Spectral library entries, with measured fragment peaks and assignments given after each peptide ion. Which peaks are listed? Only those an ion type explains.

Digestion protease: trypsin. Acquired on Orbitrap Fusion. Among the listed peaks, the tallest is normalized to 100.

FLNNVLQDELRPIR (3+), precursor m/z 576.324
```
175.119[3] (y1);
200.139[2] (int(LN-CO));
228.134[2] (int(LN));
229.093[3] (int(NN));
233.164[28] (a2);
261.159[7] (b2);
327.724[2] (y5++);
328.161[3] (int(NNV));
375.203[2] (b3);
385.254[3] (y3);
392.245[5] (y6++);
441.245[1] (y7-NH3++);
449.758[3] (y7++);
472.218[2] (b4-NH3);
489.243[2] (b4);
505.270[2] (y8-NH3++);
513.787[9] (y8++);
570.329[43] (y9++);
570.647[2] (parent-NH3+++);
588.315[2] (b5);
619.863[13] (y10++);
654.442[1] (y5);
668.370[2] (y11-NH3++);
676.884[22] (y11++);
725.392[16] (y12-NH3++);
733.905[100] (y12++);
781.934[2] (y13-NH3++);
783.479[1] (y6);
790.445[12] (y13++);
1009.537[1] (y8-NH3);
1122.614[1] (y9-NH3)
```
Est. probability: 99%